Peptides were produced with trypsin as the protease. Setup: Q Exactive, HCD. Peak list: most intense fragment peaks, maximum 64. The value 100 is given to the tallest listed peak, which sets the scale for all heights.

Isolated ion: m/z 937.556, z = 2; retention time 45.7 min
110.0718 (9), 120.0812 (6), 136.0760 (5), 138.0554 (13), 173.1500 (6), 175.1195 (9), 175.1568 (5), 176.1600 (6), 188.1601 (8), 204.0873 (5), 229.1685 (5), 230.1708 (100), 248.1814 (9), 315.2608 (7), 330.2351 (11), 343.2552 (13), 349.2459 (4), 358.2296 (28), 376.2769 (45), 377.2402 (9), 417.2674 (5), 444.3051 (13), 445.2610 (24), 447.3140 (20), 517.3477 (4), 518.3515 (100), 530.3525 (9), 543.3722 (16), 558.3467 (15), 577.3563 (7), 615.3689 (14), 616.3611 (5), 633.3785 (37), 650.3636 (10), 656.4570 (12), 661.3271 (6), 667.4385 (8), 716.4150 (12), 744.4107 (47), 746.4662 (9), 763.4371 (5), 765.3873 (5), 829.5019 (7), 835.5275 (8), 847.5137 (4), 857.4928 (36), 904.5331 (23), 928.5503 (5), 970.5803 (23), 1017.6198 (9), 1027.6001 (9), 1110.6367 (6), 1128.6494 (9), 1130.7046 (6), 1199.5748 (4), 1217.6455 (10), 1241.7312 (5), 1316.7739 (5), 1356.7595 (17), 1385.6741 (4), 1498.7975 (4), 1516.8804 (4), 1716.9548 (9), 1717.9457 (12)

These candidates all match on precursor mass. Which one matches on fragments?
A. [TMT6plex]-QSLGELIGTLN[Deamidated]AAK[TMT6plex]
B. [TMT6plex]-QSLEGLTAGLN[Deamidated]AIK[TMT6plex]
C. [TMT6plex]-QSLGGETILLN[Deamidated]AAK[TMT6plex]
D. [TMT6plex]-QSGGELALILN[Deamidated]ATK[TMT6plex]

A: [TMT6plex]-QSLGELIGTLN[Deamidated]AAK[TMT6plex]. Count the b and y ions that match: 22 for A, 10 for B, 14 for C and 4 for D.

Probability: 0.99
Explained peaks:
376.2769	y1
447.3140	y2
518.3515	y3
633.3785	y4
746.4662	y5
847.5137	y6
904.5331	y7
1017.6198	y8
1130.7046	y9
1316.7739	y11
1516.8804	y13
358.2296	b1
445.2610	b2
558.3467	b3
615.3689	b4
744.4107	b5
857.4928	b6
970.5803	b7
1027.6001	b8
1128.6494	b9
1241.7312	b10
1356.7595	b11
829.5019	y6-H2O
1110.6367	b9-H2O
330.2351	a1
417.2674	a2
530.3525	a3
716.4150	a5
928.5503	precursor-H2O^2+
230.1708	whole tag